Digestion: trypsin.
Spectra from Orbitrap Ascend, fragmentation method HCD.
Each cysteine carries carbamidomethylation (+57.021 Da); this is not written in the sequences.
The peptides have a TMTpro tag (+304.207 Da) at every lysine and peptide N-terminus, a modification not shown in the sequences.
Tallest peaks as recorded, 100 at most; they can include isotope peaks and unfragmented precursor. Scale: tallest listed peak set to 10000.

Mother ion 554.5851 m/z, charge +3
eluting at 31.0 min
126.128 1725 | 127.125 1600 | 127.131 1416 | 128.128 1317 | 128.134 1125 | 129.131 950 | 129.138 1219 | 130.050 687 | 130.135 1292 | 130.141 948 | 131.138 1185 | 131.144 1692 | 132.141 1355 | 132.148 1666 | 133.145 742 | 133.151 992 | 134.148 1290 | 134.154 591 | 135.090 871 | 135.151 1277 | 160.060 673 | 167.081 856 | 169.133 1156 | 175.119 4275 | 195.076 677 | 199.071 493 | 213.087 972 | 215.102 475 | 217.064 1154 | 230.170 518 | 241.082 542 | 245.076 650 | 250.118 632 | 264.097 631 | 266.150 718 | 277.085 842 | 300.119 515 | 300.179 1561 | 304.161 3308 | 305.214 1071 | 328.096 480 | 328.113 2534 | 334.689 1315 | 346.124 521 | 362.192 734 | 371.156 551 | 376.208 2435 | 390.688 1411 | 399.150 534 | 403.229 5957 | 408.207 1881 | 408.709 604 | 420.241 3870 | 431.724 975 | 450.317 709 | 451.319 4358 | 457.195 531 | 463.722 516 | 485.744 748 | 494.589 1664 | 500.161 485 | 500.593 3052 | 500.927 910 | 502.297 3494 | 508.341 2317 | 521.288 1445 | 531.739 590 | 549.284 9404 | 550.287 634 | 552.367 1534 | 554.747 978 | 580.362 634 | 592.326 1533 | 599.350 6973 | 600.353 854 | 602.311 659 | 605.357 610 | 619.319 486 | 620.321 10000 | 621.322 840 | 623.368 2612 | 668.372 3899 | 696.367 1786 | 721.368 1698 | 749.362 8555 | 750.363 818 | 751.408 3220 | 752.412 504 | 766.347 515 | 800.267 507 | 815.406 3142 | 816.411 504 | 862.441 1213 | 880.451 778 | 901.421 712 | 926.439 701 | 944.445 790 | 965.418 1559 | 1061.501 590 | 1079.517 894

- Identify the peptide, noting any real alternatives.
  DEAEM[Oxidation]S[Phospho]PVVER
Match confidence: almost certain, 99%

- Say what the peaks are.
  - 175.119: y1
- 304.161: y2
- 403.229: y3
- 502.297: y4
- 599.350: y5
- 300.179: y5++
- 766.347: y6
- 457.195: y7++
- 420.241: b1
- 549.284: b2
- 620.321: b3
- 749.362: b4
- 668.372: y6-H3PO4
- 334.689: y6-H3PO4++
- 815.406: y7-H3PO4
- 408.207: y7-H3PO4++
- 944.445: y8-H3PO4
- 602.311: b3-H2O
- 965.418: b6-H3PO4
- 521.288: a2
- 592.326: a3
- 721.368: a4
- 277.085: int(EM[Oxidation])
- 305.214: whole tag
- 126.128: reporter
- 127.125: reporter
- 127.131: reporter
- 128.128: reporter
- 128.134: reporter
- 129.131: reporter
- 129.138: reporter
- 130.135: reporter
- 130.141: reporter
- 131.138: reporter
- 131.144: reporter
- 132.141: reporter
- 132.148: reporter
- 133.145: reporter
- 133.151: reporter
- 134.148: reporter
- 134.154: reporter
- 135.151: reporter
- 408.709: y7-H3PO4++ isotope
- 550.287: b2 isotope
- 600.353: y5 isotope
- 621.322: b3 isotope
- 750.363: b4 isotope
- 816.411: y7-H3PO4 isotope

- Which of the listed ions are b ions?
  b1, b2, b3 and b4.